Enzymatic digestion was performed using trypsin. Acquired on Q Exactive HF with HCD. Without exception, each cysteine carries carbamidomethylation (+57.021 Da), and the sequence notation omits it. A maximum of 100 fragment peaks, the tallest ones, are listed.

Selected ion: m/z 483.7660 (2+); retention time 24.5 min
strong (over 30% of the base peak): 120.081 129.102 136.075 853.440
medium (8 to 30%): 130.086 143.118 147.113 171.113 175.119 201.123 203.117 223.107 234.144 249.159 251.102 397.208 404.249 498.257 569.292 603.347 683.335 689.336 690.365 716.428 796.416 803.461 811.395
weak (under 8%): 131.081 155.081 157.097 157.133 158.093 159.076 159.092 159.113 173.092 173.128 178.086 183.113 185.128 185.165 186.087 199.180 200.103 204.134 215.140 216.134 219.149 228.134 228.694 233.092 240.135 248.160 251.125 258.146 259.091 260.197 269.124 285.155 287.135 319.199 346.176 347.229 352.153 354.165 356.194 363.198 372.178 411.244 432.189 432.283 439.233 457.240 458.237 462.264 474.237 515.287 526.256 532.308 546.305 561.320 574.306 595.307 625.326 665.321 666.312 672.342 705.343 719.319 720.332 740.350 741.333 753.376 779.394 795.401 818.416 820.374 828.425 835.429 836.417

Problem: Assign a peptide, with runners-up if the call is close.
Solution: LGLNATYSK, 99%

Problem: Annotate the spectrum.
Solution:
147.113: y1
234.144: y2
397.208: y3
498.257: y4
569.292: y5
683.335: y6
796.416: y7
853.440: y8
171.113: b2
129.102: y1-H2O
130.086: y1-NH3
216.134: y2-H2O
665.321: y6-H2O
666.312: y6-NH3
779.394: y7-NH3
835.429: y8-H2O
836.417: y8-NH3
143.118: a2
269.124: internal NAT-H2O
285.155: internal GLN
287.135: internal NAT
352.153: internal TYS
356.194: internal GLNA
136.075: imm. Y